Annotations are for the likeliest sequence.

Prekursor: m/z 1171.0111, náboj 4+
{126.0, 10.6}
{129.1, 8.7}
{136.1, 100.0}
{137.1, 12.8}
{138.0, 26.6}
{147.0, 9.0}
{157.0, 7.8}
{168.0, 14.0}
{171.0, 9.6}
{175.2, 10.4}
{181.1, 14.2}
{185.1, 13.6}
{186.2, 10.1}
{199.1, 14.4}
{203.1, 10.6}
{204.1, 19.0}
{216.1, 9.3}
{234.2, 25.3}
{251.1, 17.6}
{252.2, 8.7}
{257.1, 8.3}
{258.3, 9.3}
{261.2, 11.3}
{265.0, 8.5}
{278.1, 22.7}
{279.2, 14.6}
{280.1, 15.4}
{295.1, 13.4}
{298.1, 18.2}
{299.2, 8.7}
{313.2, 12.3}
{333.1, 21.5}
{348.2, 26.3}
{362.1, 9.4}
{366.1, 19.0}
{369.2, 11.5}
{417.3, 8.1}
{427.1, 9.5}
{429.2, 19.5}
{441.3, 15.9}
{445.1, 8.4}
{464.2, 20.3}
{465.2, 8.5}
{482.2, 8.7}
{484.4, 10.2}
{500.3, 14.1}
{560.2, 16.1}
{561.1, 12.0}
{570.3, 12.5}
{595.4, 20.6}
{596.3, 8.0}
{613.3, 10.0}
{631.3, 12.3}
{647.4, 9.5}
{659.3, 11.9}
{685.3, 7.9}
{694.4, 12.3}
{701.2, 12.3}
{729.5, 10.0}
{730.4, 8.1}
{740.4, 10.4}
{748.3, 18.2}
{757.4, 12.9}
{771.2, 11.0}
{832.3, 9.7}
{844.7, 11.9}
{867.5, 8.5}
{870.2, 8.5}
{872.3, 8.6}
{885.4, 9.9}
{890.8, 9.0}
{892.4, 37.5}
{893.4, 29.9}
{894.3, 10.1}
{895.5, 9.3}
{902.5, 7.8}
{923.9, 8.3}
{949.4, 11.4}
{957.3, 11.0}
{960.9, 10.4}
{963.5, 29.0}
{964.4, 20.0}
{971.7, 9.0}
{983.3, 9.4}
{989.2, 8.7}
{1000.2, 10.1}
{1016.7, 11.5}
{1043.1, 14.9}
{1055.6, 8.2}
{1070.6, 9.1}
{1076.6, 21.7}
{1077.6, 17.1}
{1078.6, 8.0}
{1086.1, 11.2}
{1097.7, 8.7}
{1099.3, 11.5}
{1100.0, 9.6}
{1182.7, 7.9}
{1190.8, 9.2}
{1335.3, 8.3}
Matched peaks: no assignments
Rank 1: no confident match

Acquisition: The material is from Mus musculus. MS/MS acquired on Orbitrap Fusion Lumos. MS2 resolution: low (0.5 m/z tolerance).